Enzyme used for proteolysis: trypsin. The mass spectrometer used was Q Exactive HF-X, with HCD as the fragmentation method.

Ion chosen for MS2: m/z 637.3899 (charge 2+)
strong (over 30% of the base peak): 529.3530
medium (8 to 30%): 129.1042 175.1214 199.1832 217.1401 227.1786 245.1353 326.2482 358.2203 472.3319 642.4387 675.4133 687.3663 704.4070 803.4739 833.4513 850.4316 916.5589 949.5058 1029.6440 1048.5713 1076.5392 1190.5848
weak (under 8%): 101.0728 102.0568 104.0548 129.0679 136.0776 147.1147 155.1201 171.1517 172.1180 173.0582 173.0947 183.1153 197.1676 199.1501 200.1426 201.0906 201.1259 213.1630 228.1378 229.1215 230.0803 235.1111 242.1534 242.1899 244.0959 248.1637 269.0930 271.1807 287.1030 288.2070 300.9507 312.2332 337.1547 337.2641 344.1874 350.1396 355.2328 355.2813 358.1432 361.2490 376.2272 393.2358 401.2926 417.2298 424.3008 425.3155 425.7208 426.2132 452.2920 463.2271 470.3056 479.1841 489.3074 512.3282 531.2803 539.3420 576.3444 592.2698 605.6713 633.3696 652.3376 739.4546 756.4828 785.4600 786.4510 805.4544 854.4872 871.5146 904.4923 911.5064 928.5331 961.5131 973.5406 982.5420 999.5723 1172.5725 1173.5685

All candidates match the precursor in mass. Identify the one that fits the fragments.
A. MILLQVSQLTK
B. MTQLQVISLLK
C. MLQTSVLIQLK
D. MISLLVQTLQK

A

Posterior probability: 0.99
Assignments: 101.07 is immonium Q, 104.05 is immonium M, 129.10 is y1-H2O, 147.11 is y1, 217.14 is a2, 245.14 is b2, 248.16 is y2, 358.22 is b3, 361.25 is y3, 393.24 is y7-H2O^2+, 489.31 is y4, 576.34 is y5, 675.41 is y6, 786.45 is y7-NH3, 803.47 is y7, 916.56 is y8, 1029.64 is y9